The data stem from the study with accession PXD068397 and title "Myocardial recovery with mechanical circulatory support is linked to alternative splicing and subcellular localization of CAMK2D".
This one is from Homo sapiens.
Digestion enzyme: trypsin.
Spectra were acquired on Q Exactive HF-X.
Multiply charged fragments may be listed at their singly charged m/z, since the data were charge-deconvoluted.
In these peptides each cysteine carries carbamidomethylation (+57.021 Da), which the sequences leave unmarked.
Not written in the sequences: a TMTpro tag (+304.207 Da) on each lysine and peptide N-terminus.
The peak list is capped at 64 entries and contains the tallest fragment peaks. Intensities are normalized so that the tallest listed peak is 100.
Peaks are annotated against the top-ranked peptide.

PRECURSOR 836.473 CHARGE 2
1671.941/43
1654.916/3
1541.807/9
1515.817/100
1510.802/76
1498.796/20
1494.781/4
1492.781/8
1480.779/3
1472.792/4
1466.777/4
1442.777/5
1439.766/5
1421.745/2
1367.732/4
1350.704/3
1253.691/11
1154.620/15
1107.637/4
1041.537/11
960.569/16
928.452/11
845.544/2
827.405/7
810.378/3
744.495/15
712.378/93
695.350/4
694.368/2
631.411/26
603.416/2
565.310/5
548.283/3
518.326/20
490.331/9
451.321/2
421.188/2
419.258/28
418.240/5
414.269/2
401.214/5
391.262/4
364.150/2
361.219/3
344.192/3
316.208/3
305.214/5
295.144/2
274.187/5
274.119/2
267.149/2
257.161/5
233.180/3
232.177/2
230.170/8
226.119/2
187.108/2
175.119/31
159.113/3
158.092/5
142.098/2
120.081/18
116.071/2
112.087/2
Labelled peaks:
mz,ion
112.087,immonium R-NH3
120.081,immonium F
158.092,y1-NH3
159.113,internal-SV-CO
175.119,y1
187.108,internal-SV
257.161,y2-NH3
267.149,internal-FF-CO
274.187,y2
295.144,internal-FF
305.214,whole tag
344.192,y3-NH3
361.219,y3
364.150,internal-TDF
391.262,a1
401.214,y4-NH3
418.240,y4
419.258,b1
490.331,a2
518.326,b2
548.283,y5-NH3
565.310,y5
603.416,a3
631.411,b3
694.368,y6-H2O
695.350,y6-NH3
712.378,y6
744.495,b4
810.378,y7-NH3
827.405,y7
845.544,b5
928.452,y8
960.569,b6
1041.537,y9
1107.637,b7
1154.620,y10
1253.691,y11
1671.941,precursor
Suggested sequence: NVLITDFFGSVR
Match confidence: 99%
Chemical formula: C71[13C]7H123N17[15N]2O21; Calculated monoisotopic mass: 1670.9316 Da; Explained intensity: 61%; Bonds covered: 11 of 11; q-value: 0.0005; From protein: GPI-anchor transamidase (PIGK, Q92643); Position in protein: 297-308; Taxon: Homo sapiens; Order taken from the database: none